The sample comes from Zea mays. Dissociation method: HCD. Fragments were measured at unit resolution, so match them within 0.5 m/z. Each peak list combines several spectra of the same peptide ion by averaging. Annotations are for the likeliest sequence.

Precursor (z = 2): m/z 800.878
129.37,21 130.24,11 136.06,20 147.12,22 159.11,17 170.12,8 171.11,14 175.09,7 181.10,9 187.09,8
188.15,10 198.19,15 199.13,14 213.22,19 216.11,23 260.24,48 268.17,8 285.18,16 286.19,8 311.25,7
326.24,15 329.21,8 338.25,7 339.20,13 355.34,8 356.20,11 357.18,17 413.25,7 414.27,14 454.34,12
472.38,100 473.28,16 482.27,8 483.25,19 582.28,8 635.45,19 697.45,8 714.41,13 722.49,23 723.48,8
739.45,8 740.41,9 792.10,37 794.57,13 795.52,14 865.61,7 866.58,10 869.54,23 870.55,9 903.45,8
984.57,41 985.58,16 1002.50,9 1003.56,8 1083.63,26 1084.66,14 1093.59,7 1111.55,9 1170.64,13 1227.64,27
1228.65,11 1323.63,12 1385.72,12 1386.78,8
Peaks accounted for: y4 = 472.38 | y2 = 260.24 | y8 = 984.57 | precursor-H2O^2 = 792.10 | y11 = 1227.64 | y9 = 1083.63 | y7 = 869.54 | b2 = 216.11 | y6 = 722.49 | y1 = 147.12 | imm Y = 136.06 | y5 = 635.45 | b4-NH3 = 357.18 | y4 isotope = 473.28 | y8 isotope = 985.58 | b3-H2O = 285.18 | b2-H2O = 198.19 | y9 isotope = 1084.66 | b5-NH3 = 414.27 | y10 = 1170.64 | b8-H2O = 714.41 | y13 = 1385.72 | y4-H2O = 454.34 | b13-H2O = 1323.63 | y11 isotope = 1228.65 | b4-H2O = 356.20 | a2 = 188.15 | y7 isotope = 870.55 | b11-H2O = 1111.55 | y13 isotope = 1386.78 | y6 isotope = 723.48 | b5-H2O = 413.25
Best hit: QSSAGSVDFSYPDIK 99%
Molecular formula: C70H105N17O26
Calculated mass: 1599.7417 Da
Share of listed intensity explained: 66%
Backbone bonds with an ion: 11 of 14
Stretches of unproven order: Q1-S2, S3-A4, P12-D13